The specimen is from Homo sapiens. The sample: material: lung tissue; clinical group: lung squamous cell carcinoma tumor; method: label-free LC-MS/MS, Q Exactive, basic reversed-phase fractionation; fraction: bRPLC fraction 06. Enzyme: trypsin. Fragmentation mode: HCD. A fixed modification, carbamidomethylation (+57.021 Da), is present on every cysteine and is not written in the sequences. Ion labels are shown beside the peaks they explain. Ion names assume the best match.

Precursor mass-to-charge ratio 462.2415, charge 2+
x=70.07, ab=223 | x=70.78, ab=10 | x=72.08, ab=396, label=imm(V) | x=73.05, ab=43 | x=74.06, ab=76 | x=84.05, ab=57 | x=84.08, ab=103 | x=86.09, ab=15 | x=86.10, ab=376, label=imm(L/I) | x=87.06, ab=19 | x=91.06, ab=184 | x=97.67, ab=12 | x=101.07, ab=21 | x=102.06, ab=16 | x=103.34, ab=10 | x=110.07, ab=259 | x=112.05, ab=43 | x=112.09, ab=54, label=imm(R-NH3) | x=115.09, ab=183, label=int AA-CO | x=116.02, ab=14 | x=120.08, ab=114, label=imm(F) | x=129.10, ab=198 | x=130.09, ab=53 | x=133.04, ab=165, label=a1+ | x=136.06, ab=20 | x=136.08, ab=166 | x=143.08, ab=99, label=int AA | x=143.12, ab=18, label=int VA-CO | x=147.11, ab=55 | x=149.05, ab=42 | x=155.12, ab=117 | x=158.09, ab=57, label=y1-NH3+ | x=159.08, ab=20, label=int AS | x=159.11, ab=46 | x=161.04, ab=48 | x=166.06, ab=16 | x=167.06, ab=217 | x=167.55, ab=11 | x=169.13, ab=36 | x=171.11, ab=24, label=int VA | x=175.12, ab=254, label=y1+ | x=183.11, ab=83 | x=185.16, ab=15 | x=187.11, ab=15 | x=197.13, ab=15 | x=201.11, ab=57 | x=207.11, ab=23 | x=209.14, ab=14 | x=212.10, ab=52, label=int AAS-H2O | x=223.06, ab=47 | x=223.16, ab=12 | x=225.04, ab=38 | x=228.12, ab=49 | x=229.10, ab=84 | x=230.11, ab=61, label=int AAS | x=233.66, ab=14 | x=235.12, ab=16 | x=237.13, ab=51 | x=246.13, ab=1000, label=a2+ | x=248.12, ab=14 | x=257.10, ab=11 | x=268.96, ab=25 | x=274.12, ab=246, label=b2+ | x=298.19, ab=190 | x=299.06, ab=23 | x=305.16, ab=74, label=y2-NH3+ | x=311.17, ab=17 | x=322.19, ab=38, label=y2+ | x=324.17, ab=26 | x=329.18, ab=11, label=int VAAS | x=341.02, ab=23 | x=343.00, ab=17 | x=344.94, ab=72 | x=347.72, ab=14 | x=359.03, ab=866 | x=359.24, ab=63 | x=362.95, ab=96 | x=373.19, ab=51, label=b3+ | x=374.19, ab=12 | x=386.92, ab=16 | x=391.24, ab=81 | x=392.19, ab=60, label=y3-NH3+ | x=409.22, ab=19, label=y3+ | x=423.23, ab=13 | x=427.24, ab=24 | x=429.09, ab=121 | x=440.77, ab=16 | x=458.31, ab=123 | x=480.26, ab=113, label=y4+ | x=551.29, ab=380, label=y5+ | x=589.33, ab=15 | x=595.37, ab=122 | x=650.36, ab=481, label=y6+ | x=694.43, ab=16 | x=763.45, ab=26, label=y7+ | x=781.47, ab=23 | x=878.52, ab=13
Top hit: CLVAASFR (0.99)
Calculated mass: 922.4695 Da
Precursor error: -1.1 ppm
Explained intensity: 48%
Bonds covered: 7 of 7
Source protein: Phospholipid-transporting ATPase ABCA3 (ABCA3, Q99758)
Organism: Homo sapiens